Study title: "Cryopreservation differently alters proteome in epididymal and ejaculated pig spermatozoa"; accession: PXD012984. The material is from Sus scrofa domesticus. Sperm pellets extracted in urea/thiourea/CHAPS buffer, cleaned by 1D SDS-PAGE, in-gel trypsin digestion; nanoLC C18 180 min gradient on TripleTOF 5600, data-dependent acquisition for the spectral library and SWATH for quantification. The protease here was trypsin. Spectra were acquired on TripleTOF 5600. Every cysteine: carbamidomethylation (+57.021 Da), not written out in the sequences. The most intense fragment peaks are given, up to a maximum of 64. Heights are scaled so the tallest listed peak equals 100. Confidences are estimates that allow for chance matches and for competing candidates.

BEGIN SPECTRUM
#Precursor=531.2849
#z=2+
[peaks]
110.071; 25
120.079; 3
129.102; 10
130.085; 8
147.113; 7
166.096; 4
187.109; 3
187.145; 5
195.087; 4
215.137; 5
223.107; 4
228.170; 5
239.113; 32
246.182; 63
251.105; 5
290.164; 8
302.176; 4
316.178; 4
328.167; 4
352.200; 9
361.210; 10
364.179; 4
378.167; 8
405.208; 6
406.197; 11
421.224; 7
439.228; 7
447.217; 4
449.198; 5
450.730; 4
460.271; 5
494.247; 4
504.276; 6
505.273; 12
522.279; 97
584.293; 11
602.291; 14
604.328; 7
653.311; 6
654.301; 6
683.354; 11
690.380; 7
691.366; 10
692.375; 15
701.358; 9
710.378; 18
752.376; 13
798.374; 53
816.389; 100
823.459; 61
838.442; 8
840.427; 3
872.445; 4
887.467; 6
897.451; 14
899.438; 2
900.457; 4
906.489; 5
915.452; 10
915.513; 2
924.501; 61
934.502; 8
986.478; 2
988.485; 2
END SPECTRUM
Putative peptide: HTLSYVDVK
Est. probability: 0.99
Close rivals: none found
Modified residues: none | Elemental formula: C48H76N12O15 | Precursor error: -0.1 ppm | Explained intensity: 77% | Neutral mass: 1060.555 Da
Fragment matches:
mz,ion
110.071,Imm-H
129.102,y1-H2O+
130.085,y1-NH3+
147.113,y1+
187.145,int TL-CO
215.137,int TL
228.170,y2-H2O+
239.113,b2+
246.182,y2+
352.200,b3+
361.210,y3+
378.167,int YVD
421.224,b4-H2O+
439.228,b4+
460.271,y4+
522.279,p-H2O++
584.293,b5-H2O+
602.291,b5+
683.354,b6-H2O+
701.358,b6+
710.378,y6+
798.374,b7-H2O+
816.389,b7+
823.459,y7+
887.467,a8+
897.451,b8-H2O+
906.489,y8-H2O+
915.452,b8+
924.501,y8+